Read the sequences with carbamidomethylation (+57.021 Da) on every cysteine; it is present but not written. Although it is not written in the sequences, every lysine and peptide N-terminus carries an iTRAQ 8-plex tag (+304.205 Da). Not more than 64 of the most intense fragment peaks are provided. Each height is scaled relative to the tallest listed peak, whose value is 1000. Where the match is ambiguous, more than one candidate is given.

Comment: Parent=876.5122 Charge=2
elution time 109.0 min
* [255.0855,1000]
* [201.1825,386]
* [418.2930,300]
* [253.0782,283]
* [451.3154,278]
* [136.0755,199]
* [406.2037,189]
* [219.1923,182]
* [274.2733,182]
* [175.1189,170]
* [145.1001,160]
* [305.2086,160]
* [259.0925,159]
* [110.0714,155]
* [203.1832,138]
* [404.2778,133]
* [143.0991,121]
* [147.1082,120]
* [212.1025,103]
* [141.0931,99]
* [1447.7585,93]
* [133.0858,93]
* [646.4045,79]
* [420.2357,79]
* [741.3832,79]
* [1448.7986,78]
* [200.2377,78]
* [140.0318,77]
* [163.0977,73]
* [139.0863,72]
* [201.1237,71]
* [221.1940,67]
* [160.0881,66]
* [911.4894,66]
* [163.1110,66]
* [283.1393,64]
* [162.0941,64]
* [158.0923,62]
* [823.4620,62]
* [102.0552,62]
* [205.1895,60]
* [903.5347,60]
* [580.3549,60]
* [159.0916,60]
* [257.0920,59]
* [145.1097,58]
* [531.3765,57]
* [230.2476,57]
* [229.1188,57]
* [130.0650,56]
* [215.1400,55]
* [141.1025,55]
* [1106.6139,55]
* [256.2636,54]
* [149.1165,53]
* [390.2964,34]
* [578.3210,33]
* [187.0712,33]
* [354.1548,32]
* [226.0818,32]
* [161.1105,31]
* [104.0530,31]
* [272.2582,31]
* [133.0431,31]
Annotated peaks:
| m/z | ion |
|---|---|
| 158.0923 | y1-NH3 |
| 175.1189 | y1 |
| 305.2086 | cleaved tag |
| 390.2964 | a1 |
| 406.2037 | y4 |
| 418.2930 | b1 |
| 531.3765 | b2 |
| 646.4045 | b3 |
| 1106.6139 | y10 |
Match: LLDLVFLLDGSSR, 90%
Molecular formula: C73[13C]7H134N19[15N]O23
Backbone bonds with an ion: 5 of 12
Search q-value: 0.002
From protein: von Willebrand factor (VWF, P04275)
Organism: Homo sapiens
Measured neutral mass: 1751.010 Da
Order not fixed by the main ion series: L4-D9, G10-S12

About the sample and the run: The material is from Homo sapiens. The sample: material: uterosacral ligament connective tissue. The digestion used trypsin. The experiment used Q Exactive as its mass spectrometer.